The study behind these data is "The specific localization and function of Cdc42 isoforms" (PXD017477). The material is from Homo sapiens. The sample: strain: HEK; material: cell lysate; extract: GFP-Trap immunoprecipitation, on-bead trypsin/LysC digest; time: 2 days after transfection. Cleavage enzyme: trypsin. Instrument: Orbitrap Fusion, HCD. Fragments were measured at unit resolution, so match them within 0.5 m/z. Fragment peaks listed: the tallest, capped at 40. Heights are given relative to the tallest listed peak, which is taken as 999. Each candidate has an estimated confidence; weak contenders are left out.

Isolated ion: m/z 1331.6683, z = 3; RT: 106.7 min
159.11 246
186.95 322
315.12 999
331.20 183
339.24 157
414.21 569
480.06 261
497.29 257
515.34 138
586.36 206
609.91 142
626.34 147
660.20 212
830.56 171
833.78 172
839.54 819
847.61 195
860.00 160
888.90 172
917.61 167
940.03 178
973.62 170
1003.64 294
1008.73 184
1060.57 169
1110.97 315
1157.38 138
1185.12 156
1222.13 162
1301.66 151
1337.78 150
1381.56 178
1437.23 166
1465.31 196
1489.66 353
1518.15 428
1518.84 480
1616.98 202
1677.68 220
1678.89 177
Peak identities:
a2: 159.11
b2: 186.95
b3: 315.12
b4: 414.21
b5-H2O: 497.29
b5: 515.34
b6-H2O: 626.34
y5: 660.20
y15^2: 839.54
y16^2: 888.90
y8: 917.61
y19^2: 1003.64
y21^2: 1110.97
y25^2: 1337.78
y26^2: 1381.56
y27-NH3^2 or y27-H2O^2: 1437.23
y28^2: 1489.66
y29^2: 1518.15
y15: 1677.68
Suggested sequence: SVQVTESDLGSESELLVTIGATVPTGFEQTAADEVREK
Confidence in the match: 0.90
Mods: none | Calculated mass: 3991.9750 Da | Matched intensity: 61% | Backbone bonds with an ion: 14 of 37 | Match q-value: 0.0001 | From protein: tRNA (guanine(6)-N(2))-methyltransferase THUMP3 (THUMPD3, Q9BV44) | Location: 22-59 | Taxon: Homo sapiens | Neutral mass: 3991.983 Da | Residues whose order the peaks leave open: S1-V2, E6-L9, S11-E12, E14-V17, T18-I19, G20-T22, P24-T30, A31-D33, E34-K38